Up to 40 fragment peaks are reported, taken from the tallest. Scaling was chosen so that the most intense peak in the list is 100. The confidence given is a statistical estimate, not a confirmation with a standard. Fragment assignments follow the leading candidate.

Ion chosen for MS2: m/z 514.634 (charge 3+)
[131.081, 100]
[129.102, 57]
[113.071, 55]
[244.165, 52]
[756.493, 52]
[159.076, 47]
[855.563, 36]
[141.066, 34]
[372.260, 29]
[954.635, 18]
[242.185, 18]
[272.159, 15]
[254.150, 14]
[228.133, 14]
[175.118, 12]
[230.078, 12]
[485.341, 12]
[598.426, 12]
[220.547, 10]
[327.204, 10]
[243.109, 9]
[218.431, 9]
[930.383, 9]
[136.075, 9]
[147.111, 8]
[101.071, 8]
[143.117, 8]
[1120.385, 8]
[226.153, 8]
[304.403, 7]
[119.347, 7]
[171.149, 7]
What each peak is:
y1-H2O	129.102
a2	131.081
b2-H2O	141.066
y1	147.111
b2	159.076
y2-H2O	226.153
int GGL	228.133
int DGG	230.078
int IK	242.185
y2	244.165
int GTI-H2O	254.150
int GTI	272.159
int GGLV	327.204
y3	372.260
y4	485.341
y5	598.426
y7	756.493
y8	855.563
y9	954.635
Call: GTSDGGLVVGTIIKPK [almost certain]
Formula: C68H120N18O22
Explained intensity: 78%
Bond coverage: 9 of 15
Protein match: ribulose-bisphosphate carboxylase (rbcL, U3NM23)
Observed mass: 1540.880 Da
Order taken from the database: G1-T2, S3-L7, G10-T11

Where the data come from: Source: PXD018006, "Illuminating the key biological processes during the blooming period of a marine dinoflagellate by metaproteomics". Sample origin: Prorocentrum donghaiense. Conditions of this sample: material: cells (field phytoplankton); setting: coastal sea, dinoflagellate bloom area; extract: tryptic peptides, high-pH reversed-phase fraction. Digestion protease: trypsin. The measurements used Q Exactive HF as the mass spectrometer and HCD for fragmentation.